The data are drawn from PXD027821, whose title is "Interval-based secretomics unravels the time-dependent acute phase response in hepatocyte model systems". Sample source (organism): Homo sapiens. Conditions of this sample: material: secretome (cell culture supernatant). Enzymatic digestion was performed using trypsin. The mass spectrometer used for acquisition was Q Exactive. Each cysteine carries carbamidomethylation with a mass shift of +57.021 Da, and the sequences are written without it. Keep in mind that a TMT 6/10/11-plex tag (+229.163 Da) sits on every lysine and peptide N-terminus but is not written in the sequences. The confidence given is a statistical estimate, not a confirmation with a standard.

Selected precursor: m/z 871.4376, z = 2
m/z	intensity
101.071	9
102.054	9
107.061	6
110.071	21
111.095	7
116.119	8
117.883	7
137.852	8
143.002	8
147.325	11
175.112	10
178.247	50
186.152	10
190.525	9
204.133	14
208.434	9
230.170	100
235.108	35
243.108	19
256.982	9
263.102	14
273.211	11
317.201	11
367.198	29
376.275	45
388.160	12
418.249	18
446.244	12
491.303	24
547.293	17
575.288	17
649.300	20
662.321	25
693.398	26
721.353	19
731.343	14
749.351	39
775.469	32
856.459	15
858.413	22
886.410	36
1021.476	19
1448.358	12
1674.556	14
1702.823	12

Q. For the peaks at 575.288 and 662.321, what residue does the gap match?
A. The difference is 87.033, which corresponds to serine (S), residue mass 87.032.

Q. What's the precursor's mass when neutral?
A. First m/z − 1.00728, then × 2: 1740.861 Da.

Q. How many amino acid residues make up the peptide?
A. Its length is 11 residues.

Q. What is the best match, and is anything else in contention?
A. SEESSHYSTEK
Confidence in the match: 0.99
Alternatives: none

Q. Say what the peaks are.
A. 102.054 imm(E) | 110.071 imm(H) | 230.170 cleaved tag | 317.201 b1 | 376.275 y1 | 388.160 SHY internal | 418.249 a2 | 446.244 b2 | 547.293 a3 | 575.288 b3 | 662.321 b4 | 693.398 y4 | 721.353 a5 | 731.343 b5-H2O | 749.351 b5 | 856.459 y5 | 858.413 a6 | 886.410 b6

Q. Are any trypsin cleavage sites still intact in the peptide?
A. Zero missed sites.

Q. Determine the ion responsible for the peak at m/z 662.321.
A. The m/z 662.321 peak is b4, meaning the first 4 residues (SEES), charge 1+.

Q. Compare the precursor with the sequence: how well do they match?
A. The error is +2.0 ppm relative to the theoretical m/z of 871.4359.

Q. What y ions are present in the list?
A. y1, y4 and y5.